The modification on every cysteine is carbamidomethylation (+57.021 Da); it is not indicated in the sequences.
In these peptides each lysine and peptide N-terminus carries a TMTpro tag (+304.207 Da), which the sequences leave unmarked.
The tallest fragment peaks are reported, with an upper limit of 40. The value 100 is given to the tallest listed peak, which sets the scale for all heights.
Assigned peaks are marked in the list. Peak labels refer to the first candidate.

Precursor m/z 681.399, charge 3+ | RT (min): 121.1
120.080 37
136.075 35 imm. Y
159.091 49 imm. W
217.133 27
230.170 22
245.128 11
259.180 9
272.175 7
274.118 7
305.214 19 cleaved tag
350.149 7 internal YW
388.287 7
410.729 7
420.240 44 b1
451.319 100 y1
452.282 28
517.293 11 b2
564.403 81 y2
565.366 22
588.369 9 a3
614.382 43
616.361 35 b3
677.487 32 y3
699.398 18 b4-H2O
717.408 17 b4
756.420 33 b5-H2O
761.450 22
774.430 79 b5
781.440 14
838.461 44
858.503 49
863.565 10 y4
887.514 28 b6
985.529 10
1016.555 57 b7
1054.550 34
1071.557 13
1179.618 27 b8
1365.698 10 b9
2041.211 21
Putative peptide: DPVTGIEYWIIK
Probability correct: 0.99
Calculated mass: 2041.1745 Da
Bond coverage: 11 of 11
Protein's organism: Mus musculus
Order not shown by the fragments: none

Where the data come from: The origin of the sample is Mus musculus. Experimental condition: material: chondrocytes; extract: total protein (unenriched); fraction: 11. For digestion, trypsin was used. Spectrometer: Orbitrap Fusion Lumos.